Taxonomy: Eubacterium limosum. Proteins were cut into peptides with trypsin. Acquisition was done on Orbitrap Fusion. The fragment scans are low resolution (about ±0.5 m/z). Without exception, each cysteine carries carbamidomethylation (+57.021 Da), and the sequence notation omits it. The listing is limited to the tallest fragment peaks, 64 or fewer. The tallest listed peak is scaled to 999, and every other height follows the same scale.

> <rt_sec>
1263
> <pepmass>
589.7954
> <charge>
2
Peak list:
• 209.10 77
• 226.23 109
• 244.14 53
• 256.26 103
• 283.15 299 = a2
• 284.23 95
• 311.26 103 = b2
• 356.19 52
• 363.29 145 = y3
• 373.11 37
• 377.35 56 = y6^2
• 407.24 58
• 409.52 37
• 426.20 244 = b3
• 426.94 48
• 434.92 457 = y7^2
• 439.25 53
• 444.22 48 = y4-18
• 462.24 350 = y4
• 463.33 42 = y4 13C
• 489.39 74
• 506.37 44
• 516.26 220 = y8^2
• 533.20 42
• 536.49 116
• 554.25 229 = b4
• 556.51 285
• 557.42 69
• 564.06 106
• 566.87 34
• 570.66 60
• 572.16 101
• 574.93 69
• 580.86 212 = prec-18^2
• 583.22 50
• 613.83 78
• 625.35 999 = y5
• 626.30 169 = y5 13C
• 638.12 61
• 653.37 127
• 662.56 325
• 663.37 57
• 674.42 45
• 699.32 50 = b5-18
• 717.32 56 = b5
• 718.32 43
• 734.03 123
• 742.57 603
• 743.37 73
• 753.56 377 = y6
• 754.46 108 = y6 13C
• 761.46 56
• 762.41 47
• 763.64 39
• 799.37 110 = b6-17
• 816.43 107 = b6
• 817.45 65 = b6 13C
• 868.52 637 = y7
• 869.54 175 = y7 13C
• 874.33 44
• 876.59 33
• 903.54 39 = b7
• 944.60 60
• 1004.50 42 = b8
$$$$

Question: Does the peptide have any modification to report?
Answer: Nope.

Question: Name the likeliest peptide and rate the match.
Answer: FYDKYVSTR
How sure: confident
Close rivals: none

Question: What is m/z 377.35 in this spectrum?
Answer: The peak at m/z 377.35 is y6^2: the last 6 residues (KYVSTR), charge 2+.

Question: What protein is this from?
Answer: Proline betaine:corrinoid methyltransferase (mtpB, P0DX09), residues 7 to 15 (other genes whose proteins hold it: 1).

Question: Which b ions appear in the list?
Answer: b2, b3, b4, b5, b6, b7 and b8.